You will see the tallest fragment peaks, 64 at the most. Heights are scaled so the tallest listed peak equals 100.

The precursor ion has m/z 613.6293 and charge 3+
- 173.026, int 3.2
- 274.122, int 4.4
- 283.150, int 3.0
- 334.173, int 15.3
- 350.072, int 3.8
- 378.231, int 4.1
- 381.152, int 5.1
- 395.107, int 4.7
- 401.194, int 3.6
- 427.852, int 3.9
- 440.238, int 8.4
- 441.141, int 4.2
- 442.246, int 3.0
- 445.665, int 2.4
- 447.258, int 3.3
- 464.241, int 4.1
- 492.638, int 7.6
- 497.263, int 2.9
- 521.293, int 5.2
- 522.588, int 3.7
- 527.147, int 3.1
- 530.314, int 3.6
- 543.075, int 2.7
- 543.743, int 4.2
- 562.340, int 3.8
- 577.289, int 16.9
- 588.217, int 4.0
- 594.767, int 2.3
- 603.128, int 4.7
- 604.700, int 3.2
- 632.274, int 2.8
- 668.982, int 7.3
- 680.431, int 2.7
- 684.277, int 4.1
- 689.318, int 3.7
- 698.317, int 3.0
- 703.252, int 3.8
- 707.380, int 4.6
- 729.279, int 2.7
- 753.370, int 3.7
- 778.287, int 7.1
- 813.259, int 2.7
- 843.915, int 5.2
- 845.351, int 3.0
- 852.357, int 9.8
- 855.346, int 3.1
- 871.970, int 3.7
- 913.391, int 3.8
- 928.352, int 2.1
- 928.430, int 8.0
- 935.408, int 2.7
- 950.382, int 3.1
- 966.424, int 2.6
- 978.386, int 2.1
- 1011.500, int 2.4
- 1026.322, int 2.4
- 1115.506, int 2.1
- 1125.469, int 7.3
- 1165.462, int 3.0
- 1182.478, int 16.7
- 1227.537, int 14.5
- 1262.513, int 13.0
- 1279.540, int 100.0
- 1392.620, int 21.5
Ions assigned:
1279.540	y10
1392.620	y11
577.289	y4
1182.478	y9
334.173	b3
1262.513	y10-NH3
852.357	y6
440.238	y3
1125.469	y8
274.122	int C[Carbamidomethyl]L
703.252	int PGC[Carbamidomethyl]LC[Carbamidomethyl]D
753.370	y12 2+
447.258	b4
1165.462	y9-NH3
Likeliest peptide: GYLLLPGC[Carbamidomethyl]LC[Carbamidomethyl]DHHQR, probability 0.99
Mods: carbamidomethylation on C8 and carbamidomethylation on C10
Formula: C79H123N25O22S2
Calculated monoisotopic mass: 1837.8716 Da
Precursor error: -3.0 ppm
Backbone bonds with an ion: 8 of 14
Species: Mus musculus
Order not fixed by the main ion series: G1-L3, C8-L9, C10-D11, H13-R15

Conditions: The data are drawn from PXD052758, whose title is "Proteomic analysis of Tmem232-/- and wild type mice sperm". Biological source: Mus musculus. Recorded for this sample: material: sperm from caudal epididymis; time: 8 weeks old; multiplexed genotypes: Tmem232 knockout and wild type. Protease for the digest: trypsin. The instrument used was timsTOF Pro. Fragments with a clear isotope pattern were recalculated as singly charged ions.